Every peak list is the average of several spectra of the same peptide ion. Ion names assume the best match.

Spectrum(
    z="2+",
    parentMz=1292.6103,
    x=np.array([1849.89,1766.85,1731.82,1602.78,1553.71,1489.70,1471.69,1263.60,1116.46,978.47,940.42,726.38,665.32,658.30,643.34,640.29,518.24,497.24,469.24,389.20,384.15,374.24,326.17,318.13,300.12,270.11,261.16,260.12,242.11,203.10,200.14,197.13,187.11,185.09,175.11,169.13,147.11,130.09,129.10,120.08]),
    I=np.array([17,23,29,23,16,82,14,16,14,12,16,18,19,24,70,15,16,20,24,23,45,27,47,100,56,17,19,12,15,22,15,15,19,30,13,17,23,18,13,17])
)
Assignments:
| m/z | ion |
|---|---|
| 147.11 | y1 |
| 374.24 | y3 |
| 643.34 | y6 |
| 203.10 | b2 |
| 318.13 | b3 |
| 518.24 | b5 |
| 940.42 | b9 |
| 129.10 | y1-H2O |
| 130.09 | y1-NH3 |
| 1731.82 | y16-CH4SO |
| 185.09 | b2-H2O |
| 300.12 | b3-H2O |
| 658.30 | b7-H2O |
| 175.11 | a2 |
| 242.11 | TGT-H2O internal |
| 260.12 | TGT internal |
| 270.11 | PGD internal |
| 384.15 | PGDN internal |
| 497.24 | PGDNI internal |
Peptide: TTDVTGTIELPEGVEM(ox)VMPGDNIK with a sodium ion in place of a proton (+21.982 Da); the site is not settled (confidence 55%) or TTDVTGTIELPEGVEMVM(ox)PGDNIK with a sodium ion in place of a proton (+21.982 Da) (unlocalised) (confidence 35%)
Localization is not certain.

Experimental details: Sampled organism(s): Escherichia coli. The technique used to fragment the peptides was HCD.